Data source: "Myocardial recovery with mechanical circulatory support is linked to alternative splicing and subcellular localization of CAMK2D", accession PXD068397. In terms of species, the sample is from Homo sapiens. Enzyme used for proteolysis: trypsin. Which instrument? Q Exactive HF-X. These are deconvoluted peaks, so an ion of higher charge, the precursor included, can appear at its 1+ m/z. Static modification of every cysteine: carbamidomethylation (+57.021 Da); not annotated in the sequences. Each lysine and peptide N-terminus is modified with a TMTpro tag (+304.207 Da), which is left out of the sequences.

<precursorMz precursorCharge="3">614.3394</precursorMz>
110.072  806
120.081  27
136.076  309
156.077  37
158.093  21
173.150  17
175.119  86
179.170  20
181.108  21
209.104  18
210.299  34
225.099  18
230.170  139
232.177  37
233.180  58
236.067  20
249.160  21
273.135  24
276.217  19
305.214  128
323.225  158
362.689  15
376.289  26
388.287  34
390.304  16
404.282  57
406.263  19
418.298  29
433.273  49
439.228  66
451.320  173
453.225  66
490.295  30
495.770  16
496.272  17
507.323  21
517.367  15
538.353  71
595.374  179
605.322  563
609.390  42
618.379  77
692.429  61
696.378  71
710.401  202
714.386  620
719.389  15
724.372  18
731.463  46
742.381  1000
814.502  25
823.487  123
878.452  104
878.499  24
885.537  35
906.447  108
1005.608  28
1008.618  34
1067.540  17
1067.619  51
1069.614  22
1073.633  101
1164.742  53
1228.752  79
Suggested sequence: QGDHYILN[+0.9840]GSK
Reliability: confident
Molecular formula: C69[13C]14H131N17[15N]4O25; Calculated monoisotopic mass: 1839.9976 Da; Precursor error: -0.7 ppm; Share of listed intensity explained: 68%; Bond coverage: 10 of 10; Order not shown by the fragments: none
Ion assignments:
imm(H): 110.072
imm(Y): 136.076
cleaved tag: 305.214
b4-H2O++: 362.689
b1+: 433.273
y1+: 451.320
b5++: 453.225
b2+: 490.295
y2+: 538.353
y3+: 595.374
b3+: 605.322
y4+: 710.401
a4+: 714.386
b4-H2O+: 724.372
b4+: 742.381
y5+: 823.487